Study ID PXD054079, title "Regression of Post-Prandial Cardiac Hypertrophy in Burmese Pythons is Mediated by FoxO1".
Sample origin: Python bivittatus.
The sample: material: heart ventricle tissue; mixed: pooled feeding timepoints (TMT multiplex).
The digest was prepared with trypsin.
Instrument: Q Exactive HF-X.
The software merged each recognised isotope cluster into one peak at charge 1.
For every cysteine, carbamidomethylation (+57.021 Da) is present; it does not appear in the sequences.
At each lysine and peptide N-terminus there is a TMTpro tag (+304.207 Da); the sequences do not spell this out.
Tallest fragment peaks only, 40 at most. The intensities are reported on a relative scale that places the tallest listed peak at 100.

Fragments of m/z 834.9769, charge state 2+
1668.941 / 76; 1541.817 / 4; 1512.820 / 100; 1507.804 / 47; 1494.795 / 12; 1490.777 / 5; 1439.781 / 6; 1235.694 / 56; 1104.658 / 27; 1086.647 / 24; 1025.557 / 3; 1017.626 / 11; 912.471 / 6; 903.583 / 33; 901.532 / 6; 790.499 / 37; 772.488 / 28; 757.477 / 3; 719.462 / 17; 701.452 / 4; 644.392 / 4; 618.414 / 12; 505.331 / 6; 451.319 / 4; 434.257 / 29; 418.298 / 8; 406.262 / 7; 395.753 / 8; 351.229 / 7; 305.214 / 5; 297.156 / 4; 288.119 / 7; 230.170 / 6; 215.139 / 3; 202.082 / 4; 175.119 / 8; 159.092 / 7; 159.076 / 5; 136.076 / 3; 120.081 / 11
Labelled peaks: 120.081 = immonium F, 159.092 = immonium W, 175.119 = y1+, 305.214 = cleaved tag, 406.262 = a1+, 434.257 = b1+, 644.392 = b3+, 757.477 = b4+, 901.532 = b6+, 912.471 = y7+, 1025.557 = y8+, 1235.694 = y10+, 1668.941 = parent+
Top hit: EPLISGWLFFR
Probability: 0.99
Elemental formula: C76[13C]7H122N16[15N]2O18
Calculated mass: 1667.9360 Da
Precursor neutral mass: 1667.939 Da
Stretches of unproven order: P2-L3, S5-G6, W7-F10